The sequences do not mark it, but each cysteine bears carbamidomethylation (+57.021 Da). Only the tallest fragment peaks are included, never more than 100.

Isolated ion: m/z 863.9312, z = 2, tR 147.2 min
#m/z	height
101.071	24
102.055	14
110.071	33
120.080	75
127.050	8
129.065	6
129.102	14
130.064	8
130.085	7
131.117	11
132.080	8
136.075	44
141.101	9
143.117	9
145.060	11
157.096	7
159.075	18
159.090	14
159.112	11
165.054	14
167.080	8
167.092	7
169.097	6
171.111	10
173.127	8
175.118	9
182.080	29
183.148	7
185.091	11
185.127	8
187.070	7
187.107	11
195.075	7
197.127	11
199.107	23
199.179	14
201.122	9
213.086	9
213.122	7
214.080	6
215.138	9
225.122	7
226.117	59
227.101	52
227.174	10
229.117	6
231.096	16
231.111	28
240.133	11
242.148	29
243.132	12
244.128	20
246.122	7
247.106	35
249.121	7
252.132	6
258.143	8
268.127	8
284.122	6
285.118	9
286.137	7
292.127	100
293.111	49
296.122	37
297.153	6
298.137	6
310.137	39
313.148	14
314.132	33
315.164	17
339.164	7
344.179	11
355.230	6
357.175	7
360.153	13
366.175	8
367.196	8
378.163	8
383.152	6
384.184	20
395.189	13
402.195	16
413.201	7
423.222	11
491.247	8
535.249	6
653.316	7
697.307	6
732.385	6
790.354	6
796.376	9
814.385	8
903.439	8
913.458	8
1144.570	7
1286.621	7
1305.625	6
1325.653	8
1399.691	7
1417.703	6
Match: GSVASPESVFTELLQY, 99%
Chemical formula: C78H119N17O27; Theoretical neutral mass: 1725.8461 Da; Precursor error: +1.0 ppm; Bond coverage: 8 of 15; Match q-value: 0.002; Peptide ends: one end was not made by the enzyme
Peak labels: y2-H2O 292.13 | imm(F) 120.08 | b3-H2O 226.12 | y2-NH3 293.11 | imm(Y) 136.08 | y2 310.14 | internal SPE-H2O 296.12 | internal SPE 314.13 | y1 182.08 | imm(Q) 101.07 | b5-H2O 384.18 | b3 244.13 | b4 315.16 | b5 402.20 | imm(E) 102.06 | internal FTE-H2O 360.15 | internal TEL 344.18 | y3 423.22 | internal SVA-H2O 240.13 | b2 145.06 | b9-H2O 796.38 | b2-H2O 127.05 | internal FTE 378.16 | b9 814.39 | y7 913.46 | internal FTEL 491.25 | internal SVA 258.14 | y11 1325.65 | internal PESV 413.20 | b14-H2O 1399.69 | b13-H2O 1286.62 | b8-H2O 697.31 | b14 1417.70 | b4-H2O 297.15 | internal LLQ 355.23

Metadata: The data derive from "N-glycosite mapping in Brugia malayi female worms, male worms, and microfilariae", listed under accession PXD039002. The specimen is from Brugia malayi. Conditions of this sample: material: microfilariae; time: microfilariae; treatment: PNGase F deglycosylation in 18O water; extract: total tryptic peptides (no enrichment). Proteins were subjected to digestion with trypsin. The peptide ions were fragmented by HCD; the mass spectrometer was Q Exactive.